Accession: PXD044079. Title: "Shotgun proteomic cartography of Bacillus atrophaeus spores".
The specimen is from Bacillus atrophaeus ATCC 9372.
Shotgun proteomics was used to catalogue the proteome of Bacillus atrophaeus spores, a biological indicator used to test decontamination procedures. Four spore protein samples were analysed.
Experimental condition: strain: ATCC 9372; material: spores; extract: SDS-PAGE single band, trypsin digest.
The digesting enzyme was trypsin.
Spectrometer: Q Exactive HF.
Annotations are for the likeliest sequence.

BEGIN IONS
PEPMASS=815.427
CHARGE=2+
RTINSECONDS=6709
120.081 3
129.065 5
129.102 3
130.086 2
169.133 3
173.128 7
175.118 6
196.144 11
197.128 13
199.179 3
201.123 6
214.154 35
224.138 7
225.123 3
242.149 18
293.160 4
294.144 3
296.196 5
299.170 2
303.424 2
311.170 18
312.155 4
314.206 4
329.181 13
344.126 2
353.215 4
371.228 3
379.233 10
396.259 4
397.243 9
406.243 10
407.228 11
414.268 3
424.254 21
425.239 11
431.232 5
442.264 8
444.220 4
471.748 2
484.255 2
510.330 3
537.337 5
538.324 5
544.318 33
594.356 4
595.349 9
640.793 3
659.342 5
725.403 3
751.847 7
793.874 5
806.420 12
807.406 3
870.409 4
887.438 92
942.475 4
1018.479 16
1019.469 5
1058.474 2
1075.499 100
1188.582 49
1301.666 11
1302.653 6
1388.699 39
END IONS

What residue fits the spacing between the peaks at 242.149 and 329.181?
The gap is 87.032, which matches serine (S), residue mass 87.032.

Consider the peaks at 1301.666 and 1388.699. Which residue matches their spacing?
It works out to 87.033, which fits serine (S) (residue mass 87.032).

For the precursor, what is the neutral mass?
Neutral mass = 2 × (m/z − 1.00728) = 1628.839 Da.

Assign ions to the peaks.
y1 = 175.118, y4 = 431.232, y5 = 544.318, y6 = 659.342, y8 = 887.438, y8^2 = 444.220, y9 = 1018.479, y10 = 1075.499, y11 = 1188.582, y12 = 1301.666, y13 = 1388.699, b2 = 242.149, b3 = 329.181, b4 = 442.264, y8-NH3 = 870.409, y10-NH3 = 1058.474, b2-H2O = 224.138, b2-NH3 = 225.123, b3-H2O = 311.170, b3-NH3 = 312.155, b4-H2O = 424.254, b4-NH3 = 425.239, b5-H2O = 537.337, b5-NH3 = 538.324, b6-H2O = 594.356, b7-H2O = 725.403, a2 = 214.154, a4 = 414.268, prec-H2O^2 = 806.420, internal-IS-CO = 173.128, internal-IS = 201.123, internal-ISI-H2O = 296.196, internal-LGQ = 299.170, internal-ISI = 314.206, internal-PMD = 344.126, internal-SIIG = 371.228

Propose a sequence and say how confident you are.
1. QISIIGMPMDLGQAR (near certain, 99%)

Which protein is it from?
Arginase (BATR1942_18215, A0ABM5M2T5), residues 4 to 18.

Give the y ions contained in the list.
y1, y4, y5, y6, y8, y9, y10, y11, y12 and y13.

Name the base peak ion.
It is y10 at m/z 1075.499: the last 10 residues (GMPMDLGQAR), charge 1+.